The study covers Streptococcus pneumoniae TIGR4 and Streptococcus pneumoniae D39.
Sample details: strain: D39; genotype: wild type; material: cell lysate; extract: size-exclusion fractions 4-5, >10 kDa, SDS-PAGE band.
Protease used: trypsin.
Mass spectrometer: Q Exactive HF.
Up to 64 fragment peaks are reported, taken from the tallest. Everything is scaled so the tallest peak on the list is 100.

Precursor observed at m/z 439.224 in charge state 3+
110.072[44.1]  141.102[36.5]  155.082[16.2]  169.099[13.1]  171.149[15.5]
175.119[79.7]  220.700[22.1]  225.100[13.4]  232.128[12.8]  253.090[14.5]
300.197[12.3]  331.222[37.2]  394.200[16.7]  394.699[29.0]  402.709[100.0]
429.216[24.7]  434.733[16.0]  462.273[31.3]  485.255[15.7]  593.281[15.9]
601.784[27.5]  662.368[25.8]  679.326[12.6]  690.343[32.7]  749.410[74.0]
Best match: ISNDHSTVSTVR
Confidence: 90%
Elemental formula: C53H90N18O21 | Calculated monoisotopic mass: 1314.6528 Da | Bonds covered: 4 of 11 | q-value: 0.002 | From protein: DNA repair protein RecN (recN, A0A0H2ZQS2) | Residues: 507-518 | Protein's organism: Streptococcus pneumoniae | Order taken from the database: S2-H5, S6-V8, S9-V11
Explained peaks: 175.119: y1; 749.410: y7; 110.072: immonium H; 462.273: y4; 601.784: y11^2; 434.733: y8-H2O^2; 593.281: y11-NH3^2